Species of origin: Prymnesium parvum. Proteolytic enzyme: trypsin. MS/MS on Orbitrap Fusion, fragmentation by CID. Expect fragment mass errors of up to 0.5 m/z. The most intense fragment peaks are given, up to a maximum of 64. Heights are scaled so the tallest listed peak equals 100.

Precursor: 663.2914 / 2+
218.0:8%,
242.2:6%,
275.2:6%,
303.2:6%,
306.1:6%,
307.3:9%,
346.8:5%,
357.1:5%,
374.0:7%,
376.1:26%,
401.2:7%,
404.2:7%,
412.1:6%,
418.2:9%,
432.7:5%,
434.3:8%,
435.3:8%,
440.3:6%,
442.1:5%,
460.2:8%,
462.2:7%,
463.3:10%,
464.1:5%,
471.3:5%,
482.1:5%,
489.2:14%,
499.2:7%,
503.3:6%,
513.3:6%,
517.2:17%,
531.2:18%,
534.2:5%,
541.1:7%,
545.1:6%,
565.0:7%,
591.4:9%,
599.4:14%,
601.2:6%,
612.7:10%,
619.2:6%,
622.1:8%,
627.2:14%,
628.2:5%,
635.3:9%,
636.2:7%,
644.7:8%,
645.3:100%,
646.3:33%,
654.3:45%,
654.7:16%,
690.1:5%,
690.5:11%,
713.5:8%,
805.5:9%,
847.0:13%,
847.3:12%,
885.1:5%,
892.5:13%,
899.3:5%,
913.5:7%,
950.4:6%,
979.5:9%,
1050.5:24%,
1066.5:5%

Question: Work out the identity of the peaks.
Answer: 275.2 is y2, 376.1 is y3, 690.5 is y6, 805.5 is y7, 892.5 is y8, 979.5 is y9, 1066.5 is y10, 591.4 is y11^2, 434.3 is b5, 950.4 is b10, 471.3 is y4-H2O, 242.2 is b3-H2O, 503.3 is b6-H2O, 654.3 is prec-H2O^2

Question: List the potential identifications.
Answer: GSDSSSDNSLTQK (0.99)

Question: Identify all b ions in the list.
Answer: b5 and b10.

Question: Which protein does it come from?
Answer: Myosin motor domain-containing protein (AB1Y20_005884, A0AB34J321), residues 182 to 194.